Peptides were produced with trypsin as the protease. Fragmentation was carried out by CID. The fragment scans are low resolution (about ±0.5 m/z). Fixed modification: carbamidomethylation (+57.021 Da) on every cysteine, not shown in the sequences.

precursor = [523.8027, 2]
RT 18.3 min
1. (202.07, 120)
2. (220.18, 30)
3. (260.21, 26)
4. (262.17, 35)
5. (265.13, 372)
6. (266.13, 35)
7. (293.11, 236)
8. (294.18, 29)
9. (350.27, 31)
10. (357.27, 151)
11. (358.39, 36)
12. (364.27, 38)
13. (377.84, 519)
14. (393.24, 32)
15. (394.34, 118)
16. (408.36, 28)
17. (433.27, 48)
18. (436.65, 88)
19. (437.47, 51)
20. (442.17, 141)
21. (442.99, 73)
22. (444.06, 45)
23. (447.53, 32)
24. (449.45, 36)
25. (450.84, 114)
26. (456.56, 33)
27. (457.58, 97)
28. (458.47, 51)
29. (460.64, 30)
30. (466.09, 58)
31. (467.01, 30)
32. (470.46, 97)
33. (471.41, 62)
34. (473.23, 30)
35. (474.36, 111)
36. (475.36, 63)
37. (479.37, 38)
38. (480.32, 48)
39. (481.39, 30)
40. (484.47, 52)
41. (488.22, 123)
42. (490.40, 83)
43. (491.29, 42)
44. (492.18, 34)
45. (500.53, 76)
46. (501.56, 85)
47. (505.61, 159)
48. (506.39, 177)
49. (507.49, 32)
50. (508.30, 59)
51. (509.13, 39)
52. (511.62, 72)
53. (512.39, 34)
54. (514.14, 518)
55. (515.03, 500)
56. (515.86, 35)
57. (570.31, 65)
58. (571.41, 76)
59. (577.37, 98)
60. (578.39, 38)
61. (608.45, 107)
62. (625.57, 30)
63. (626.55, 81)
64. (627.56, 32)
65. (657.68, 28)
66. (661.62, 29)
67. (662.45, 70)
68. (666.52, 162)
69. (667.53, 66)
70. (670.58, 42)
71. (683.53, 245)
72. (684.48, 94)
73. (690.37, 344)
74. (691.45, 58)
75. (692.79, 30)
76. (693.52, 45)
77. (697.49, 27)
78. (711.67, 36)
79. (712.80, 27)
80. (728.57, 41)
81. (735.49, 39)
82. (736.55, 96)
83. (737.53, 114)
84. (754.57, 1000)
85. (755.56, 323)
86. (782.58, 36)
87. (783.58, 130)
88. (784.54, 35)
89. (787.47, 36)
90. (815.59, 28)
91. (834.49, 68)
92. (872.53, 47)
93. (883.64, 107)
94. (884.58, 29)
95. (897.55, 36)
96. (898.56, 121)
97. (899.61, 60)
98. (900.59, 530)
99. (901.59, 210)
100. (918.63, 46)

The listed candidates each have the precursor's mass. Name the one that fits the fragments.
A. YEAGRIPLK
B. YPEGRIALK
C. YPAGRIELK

Best fit: A
In terms of matched b and y ions, the counts are 17 for A, 11 for B and 8 for C.

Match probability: 0.99
Identified fragments: y7 at 754.57, b8 at 900.59, y7(2+) at 377.84, a2 at 265.13, b6 at 690.37, y7 iso1 at 755.56, y6 at 683.53, b2 at 293.11, b8 iso1 at 901.59, y3 at 357.27, b7(2+) at 394.34, b8(2+) at 450.84, y7-NH3 at 737.53, y5-H2O at 608.45, y8 at 883.64, b5 at 577.37, y4 at 470.46, y7-H2O at 736.55, y6 iso1 at 684.48, y5 at 626.55, b6 iso1 at 691.45, b3 at 364.27, b5 iso1 at 578.39, b7 at 787.47, y3 iso1 at 358.39, y5 iso1 at 627.56, y8 iso1 at 884.58, y2 at 260.21